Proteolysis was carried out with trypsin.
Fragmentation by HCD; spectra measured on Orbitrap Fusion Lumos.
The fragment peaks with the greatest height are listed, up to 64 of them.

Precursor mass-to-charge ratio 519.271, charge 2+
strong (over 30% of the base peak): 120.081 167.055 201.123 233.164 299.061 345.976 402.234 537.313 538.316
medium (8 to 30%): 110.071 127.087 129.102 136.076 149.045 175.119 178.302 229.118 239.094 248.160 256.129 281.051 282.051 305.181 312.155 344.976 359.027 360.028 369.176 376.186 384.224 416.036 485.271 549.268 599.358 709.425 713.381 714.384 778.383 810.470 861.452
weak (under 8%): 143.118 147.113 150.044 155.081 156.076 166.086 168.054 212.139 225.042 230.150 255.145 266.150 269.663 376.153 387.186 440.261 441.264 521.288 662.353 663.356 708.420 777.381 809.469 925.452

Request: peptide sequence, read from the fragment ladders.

Neutral precursor mass: 1036.527 Da, from m/z 519.271 at charge 2+.

y ladder, starting at 19.018 for water plus a proton, read from the C-terminus:
y1 147.113: +128.095 = K
y2 248.160: +101.047 = T
y3 305.181: +57.021 = G
y4 402.234: +97.053 = P
y5 549.268: +147.034 = M(+15.99)
y6 662.353: +113.085 = L/I
y7 777.381: +115.028 = D
From the final y ion to the full peptide (MH+): 260.15 = possibly F + L/I (order not shown)

These steps get as far as [gap 260.15]DLM[+15.9949]PGTK, leaving the gaps open. Each L may be isoleucine.

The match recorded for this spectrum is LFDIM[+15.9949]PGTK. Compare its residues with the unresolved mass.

260.15: LF, 260.152 by calculation
Total: 1036.526 Da calculated, 1036.527 Da from the precursor.

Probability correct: 99%
Assignments: 147.113 -> y1+; 248.160 -> y2+; 305.181 -> y3+; 402.234 -> y4+; 549.268 -> y5+; 662.353 -> y6+; 777.381 -> y7+; 376.186 -> b3+; 129.102 -> y1-H2O+; 230.150 -> y2-H2O+; 384.224 -> y4-H2O+; 485.271 -> y5-CH4SO+; 713.381 -> y7-CH4SO+; 233.164 -> a2+; 256.129 -> int. PGT; 376.153 -> int. DIM[+15.9949]; 120.081 -> immonium F